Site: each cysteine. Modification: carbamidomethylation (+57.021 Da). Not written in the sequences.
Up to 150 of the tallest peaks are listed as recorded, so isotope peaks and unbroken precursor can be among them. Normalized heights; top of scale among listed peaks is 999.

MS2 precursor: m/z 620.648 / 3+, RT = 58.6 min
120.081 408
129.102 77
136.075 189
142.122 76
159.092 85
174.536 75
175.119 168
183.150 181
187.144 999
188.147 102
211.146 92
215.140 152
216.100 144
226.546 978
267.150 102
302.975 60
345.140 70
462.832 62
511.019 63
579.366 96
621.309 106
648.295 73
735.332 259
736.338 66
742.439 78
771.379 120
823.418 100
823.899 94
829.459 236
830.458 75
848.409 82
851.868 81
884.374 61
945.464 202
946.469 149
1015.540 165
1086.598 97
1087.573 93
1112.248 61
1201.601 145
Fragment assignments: [(175.119, "y1 +R"), (579.366, "y4 +IYK"), (742.439, "y5 +Y"), (829.459, "y6 +S"), (1015.540, "y7 +W"), (1086.598, "y8 +A"), (1201.601, "y9 +D"), (823.418, "y13(2+)"), (215.140, "b2 +TI"), (771.379, "y12-NH3(2+)"), (187.144, "a2"), (216.100, "internal-SQ"), (345.140, "internal-TQD"), (136.075, "imm(Y)"), (159.092, "imm(W)"), (188.147, "a2 13C"), (830.458, "y6 13C")]
Candidate: TISQTQDAWSYIYKR - 0.99
Modified residues: none; Chemical formula: C84H126N22O26; Theoretical neutral mass: 1858.9214 Da; From protein: Carboxylic ester hydrolase (FOMPIDRAFT_1156199, S8EJQ6); Location: 440-454

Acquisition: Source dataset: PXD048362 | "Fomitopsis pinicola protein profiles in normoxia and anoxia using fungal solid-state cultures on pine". Origin (species): Fomitopsis pinicola. The digestion used trypsin. Instrument for these spectra: Orbitrap Exploris 480.